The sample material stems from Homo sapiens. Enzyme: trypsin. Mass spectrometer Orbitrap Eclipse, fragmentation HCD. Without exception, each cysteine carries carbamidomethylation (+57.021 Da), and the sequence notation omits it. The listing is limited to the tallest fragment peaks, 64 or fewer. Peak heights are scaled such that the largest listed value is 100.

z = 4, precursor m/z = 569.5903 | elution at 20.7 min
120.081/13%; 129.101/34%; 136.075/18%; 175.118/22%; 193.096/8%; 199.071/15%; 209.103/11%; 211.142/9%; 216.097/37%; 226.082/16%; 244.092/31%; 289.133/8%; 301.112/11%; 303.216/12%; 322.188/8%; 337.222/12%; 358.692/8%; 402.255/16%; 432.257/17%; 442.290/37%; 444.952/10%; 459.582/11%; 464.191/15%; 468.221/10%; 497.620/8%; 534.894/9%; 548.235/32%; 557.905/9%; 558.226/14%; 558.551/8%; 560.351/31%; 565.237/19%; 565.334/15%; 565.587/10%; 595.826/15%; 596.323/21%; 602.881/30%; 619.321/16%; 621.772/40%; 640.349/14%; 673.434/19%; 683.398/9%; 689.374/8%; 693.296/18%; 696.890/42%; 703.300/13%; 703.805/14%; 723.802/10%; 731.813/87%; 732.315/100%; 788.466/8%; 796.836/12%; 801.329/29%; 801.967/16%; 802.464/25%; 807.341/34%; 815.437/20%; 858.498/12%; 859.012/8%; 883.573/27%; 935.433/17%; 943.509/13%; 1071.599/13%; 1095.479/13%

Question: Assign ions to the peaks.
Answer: y1 +R (175.118); y2 +K (303.216); y3 +E (432.257); y4 +K (560.351); y5 +I (673.434); y5²⁺ (337.222); y7 +PI (883.573); y7²⁺ (442.290); y10²⁺ +HAI (602.881); y10³⁺ (402.255); y11³⁺ +K (444.952); b5 (619.321); b6²⁺ +P (358.692); b7 +V (815.437); b8 +Q (943.509); b9 +K (1071.599); b11²⁺ +HA (640.349); b12²⁺ +I (696.890); b14²⁺ +PI (801.967); b15²⁺ +I (858.498); b10-H2O²⁺ (595.826); b10-NH3²⁺ (596.323); prec-NH3⁴⁺ (565.334); int(HAI) (322.188); imm. Y (136.075); prec-NH3⁴⁺ M+1 (565.587); b14²⁺ M+1 (802.464)

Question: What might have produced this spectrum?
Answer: YTRPTPVQKHAIPIIKEKR (secure)
Probable second peptide in the scan: NEGYFCKNQTCER, 3+, precursor 569.24. Ions: b2 (244.092); b3 (301.112); y3 (464.191); y4 (565.237); y5 (693.296); y6 (807.341); y7 (935.433)